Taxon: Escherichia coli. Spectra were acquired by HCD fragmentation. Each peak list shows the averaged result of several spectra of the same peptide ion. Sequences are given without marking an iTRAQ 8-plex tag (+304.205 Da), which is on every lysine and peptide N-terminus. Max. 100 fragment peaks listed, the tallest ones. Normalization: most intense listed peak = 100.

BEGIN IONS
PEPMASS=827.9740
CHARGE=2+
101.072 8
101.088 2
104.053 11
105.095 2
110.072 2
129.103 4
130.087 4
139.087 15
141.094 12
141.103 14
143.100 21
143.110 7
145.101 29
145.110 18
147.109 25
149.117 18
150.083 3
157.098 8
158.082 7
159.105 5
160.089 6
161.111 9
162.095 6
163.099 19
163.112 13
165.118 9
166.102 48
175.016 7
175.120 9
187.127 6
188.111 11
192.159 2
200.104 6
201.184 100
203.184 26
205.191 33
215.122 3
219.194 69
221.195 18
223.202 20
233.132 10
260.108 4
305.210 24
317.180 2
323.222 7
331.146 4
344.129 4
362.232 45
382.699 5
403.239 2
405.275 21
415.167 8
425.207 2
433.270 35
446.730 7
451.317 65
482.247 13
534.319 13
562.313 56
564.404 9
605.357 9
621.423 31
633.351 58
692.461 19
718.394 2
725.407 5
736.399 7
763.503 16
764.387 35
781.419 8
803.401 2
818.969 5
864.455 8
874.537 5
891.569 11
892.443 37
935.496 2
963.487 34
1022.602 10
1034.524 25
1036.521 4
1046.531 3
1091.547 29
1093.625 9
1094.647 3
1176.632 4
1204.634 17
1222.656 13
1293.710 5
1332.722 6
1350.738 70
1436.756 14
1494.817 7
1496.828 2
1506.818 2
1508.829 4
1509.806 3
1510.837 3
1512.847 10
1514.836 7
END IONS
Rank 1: GAEAMQAAGLK, probability 99%
PTMs: only the fixed ones | Matched intensity: 46% | Protein match: Periplasmic chaperone PpiD (ppiD, P0ADY1) | Residues: 515-525 | Order taken from the database: none
Peak labels: 101.072 (imm(Q)); 104.053 (imm(M)); 200.104 (int(QA)); 260.108 (int(MQ)); 305.210 (whole tag); 331.146 (int(AMQ)); 362.232 (b_1+); 405.275 (a_2+); 433.270 (b_2+); 451.317 (y_1+); 534.319 (a_3+); 562.313 (b_3+); 564.404 (y_2+); 605.357 (a_4+); 621.423 (y_3+); 633.351 (b_4+); 692.461 (y_4+); 736.399 (a_5+); 763.503 (y_5+); 764.387 (b_5+); 818.969 (precursor-H2O++); 864.455 (a_6+); 874.537 (y_6-NH3+); 891.569 (y_6+); 892.443 (b_6+); 935.496 (a_7+); 963.487 (b_7+); 1022.602 (y_7+); 1034.524 (b_8+); 1091.547 (b_9+); 1093.625 (y_8+); 1094.647 (y_8+ 13C); 1176.632 (a_10+); 1204.634 (b_10+); 1222.656 (y_9+); 1293.710 (y_10+)